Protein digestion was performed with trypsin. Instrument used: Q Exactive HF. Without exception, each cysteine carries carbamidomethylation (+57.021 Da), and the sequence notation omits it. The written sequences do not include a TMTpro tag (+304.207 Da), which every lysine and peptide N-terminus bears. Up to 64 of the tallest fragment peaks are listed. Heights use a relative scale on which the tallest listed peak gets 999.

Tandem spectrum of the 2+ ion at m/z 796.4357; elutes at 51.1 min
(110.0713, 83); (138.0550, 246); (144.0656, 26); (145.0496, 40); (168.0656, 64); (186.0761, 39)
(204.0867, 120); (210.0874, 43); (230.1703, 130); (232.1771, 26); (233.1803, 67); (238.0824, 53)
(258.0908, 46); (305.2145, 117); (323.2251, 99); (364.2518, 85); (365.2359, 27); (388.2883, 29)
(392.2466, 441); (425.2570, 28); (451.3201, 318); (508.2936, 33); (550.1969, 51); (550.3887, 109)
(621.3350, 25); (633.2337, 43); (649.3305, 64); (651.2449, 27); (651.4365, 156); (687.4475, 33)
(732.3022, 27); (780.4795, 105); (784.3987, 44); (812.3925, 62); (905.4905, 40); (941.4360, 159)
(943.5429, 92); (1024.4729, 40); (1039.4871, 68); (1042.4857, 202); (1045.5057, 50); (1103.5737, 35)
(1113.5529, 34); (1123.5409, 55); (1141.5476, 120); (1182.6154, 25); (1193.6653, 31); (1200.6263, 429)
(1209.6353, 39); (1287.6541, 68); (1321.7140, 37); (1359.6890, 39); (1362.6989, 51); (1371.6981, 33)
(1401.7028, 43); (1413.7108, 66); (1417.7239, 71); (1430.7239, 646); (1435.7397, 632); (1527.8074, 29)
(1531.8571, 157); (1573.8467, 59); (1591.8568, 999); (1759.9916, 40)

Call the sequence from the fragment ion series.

Precursor: m/z 796.4357; charge: 2+; neutral mass: 1590.857 Da.

y ladder, read from the C-terminal end, beginning with water plus a proton (19.018):
y1 451.3201: +432.3023 = K(+304.21)
y2 550.3887: +99.0686 = V
y3 651.4365: +101.0478 = T
y4 780.4795: +129.0430 = E
y5 943.5429: +163.0634 = Y
y6 1103.5737: +160.0308 = C(+57.02)
y7 1200.6263: +97.0526 = P
Intact peptide (MH+) less the final y ion: 391.24 = S with the terminal +304.21

b series (read from the N-terminus; start 1.007, a proton):
b1 392.2466: +391.2393 = S with the terminal +304.21
b3 649.3305: +257.0839 = a mass that would fit C(+57.02) + P, or E + Q
b4 812.3925: +163.0620 = Y
b5 941.4360: +129.0435 = E
b6 1042.4857: +101.0497 = T
b7 1141.5476: +99.0619 = V
From the final b ion to the whole peptide (MH+ minus water): 432.31 = K(+304.21)

The matched peptide reads SPCYETVK and has a calculated mass of 1590.857 Da.

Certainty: 0.99
Explained peaks: {"cleaved tag": 305.2145, "a1": 364.2518, "b1": 392.2466, "y1": 451.3201, "int(PCYE)": 550.1969, "y2": 550.3887, "a3": 621.3350, "b3": 649.3305, "int(PCYET)": 651.2449, "y3": 651.4365, "y4": 780.4795, "a4": 784.3987, "b4": 812.3925, "b5": 941.4360, "y5": 943.5429, "b6-H2O": 1024.4729, "b6": 1042.4857, "y6": 1103.5737, "a7": 1113.5529, "b7-H2O": 1123.5409, "b7": 1141.5476, "y7-H2O": 1182.6154, "y7": 1200.6263, "p": 1591.8568}